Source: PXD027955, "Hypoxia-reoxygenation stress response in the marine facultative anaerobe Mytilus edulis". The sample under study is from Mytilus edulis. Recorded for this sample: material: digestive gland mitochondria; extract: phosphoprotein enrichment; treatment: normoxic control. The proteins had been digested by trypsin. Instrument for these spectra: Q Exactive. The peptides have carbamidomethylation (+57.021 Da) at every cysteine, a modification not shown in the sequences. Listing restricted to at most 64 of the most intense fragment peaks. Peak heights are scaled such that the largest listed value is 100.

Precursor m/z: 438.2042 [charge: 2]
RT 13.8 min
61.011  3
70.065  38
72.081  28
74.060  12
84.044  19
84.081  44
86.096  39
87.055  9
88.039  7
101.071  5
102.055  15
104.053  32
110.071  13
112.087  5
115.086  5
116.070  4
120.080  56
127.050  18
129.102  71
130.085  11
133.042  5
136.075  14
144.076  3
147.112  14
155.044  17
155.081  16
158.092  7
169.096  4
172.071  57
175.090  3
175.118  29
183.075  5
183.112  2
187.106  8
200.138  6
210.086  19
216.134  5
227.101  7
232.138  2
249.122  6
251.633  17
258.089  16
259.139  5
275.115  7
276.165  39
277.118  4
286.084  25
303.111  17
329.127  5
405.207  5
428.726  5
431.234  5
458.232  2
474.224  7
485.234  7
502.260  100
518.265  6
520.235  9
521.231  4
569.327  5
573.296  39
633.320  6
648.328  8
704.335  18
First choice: GNMAPETR
Probability: 0.99
Molecular formula: C34H58N12O13S; Precursor mass error: -3.3 ppm; Intensity explained: 52%; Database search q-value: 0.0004; From protein: Small ribosomal subunit protein mS40 (MEDL_67571, A0A8S3VE35); Protein's organism: Mytilus edulis; Observed mass: 874.394 Da; Order not fixed by the main ion series: G1-N2
Ion assignments: 502.260 y4, 172.071 b2, 573.296 y5, 276.165 y2, 70.065 immonium P, 104.053 immonium M, 175.118 y1, 286.084 b3-NH3, 84.044 immonium E-H2O, 704.335 y6, 303.111 b3, 155.044 b2-NH3, 251.633 y4++, 102.055 immonium E, 74.060 immonium T, 87.055 immonium N, 485.234 y4-NH3, 227.101 int PE, 275.115 a3, 158.092 y1-NH3, 259.139 y2-NH3, 405.207 y3, 112.087 immonium R-NH3, 169.096 int AP, 144.076 a2